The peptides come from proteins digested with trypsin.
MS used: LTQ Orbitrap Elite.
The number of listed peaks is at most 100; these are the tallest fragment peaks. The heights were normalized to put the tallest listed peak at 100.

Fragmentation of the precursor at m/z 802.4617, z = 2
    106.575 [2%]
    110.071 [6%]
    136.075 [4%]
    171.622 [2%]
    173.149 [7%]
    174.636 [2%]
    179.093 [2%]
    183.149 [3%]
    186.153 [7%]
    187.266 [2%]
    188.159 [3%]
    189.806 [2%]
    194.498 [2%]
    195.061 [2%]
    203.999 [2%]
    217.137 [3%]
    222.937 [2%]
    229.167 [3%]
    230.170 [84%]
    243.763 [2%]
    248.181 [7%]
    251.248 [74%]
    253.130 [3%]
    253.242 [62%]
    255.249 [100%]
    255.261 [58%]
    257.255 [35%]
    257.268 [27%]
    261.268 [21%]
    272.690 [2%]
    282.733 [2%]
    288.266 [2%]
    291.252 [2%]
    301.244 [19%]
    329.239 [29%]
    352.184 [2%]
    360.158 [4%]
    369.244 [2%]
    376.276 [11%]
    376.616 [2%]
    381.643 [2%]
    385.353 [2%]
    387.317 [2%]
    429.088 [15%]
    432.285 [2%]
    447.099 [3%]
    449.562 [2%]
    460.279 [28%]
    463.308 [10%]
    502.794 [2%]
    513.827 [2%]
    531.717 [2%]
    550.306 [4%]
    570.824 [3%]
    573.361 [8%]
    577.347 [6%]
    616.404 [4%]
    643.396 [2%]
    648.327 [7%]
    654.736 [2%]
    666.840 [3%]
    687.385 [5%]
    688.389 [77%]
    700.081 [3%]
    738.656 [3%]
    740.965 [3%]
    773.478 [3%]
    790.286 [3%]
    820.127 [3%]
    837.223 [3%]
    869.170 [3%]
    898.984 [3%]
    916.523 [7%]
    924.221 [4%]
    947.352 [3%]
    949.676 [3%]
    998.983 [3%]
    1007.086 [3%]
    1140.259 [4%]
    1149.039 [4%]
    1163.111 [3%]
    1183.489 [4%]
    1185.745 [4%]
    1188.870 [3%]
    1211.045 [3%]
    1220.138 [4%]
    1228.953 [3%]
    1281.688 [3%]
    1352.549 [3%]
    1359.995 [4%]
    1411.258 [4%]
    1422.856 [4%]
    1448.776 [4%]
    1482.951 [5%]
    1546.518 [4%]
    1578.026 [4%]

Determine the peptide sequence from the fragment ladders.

Given a precursor m/z of 802.4617 and a charge of 2+, the neutral mass equals 1602.909 Da.

y ions read from the C-terminal end; the starting point is water plus a proton (19.018):
y1 376.276: +357.258 = K(+229.16)
y2 463.308: +87.032 = S
y3 577.347: +114.039 = N
y ion 916.523: +339.176 = residues left unassigned
Delta (MH+ - last y): 687.39 = residues left unassigned

Reading from the N-terminal end, the b series starts at a proton (1.007):
b1 329.239: +328.232 = V with the terminal +229.16
b2 460.279: +131.040 = M
b3 573.361: +113.082 = L/I
b4 688.389: +115.028 = D

That gives [TMT6plex]-VMLD<339.176>NSK[TMT6plex]; these steps do not settle the rest. Leu and Ile weigh the same, so both are written L.

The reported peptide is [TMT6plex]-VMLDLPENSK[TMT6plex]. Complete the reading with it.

LPE accounts for the 339.176 gap (calc. 339.179).
The peptide's calculated mass is 1602.906 Da.

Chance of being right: 0.99
Labelled peaks:
ion	m/z
intact tag	230.170
a1+	301.244
b1+	329.239
int. MLD	360.158
y1+	376.276
a2+	432.285
b2+	460.279
y2+	463.308
b3+	573.361
y3+	577.347
b4+	688.389
y6+	916.523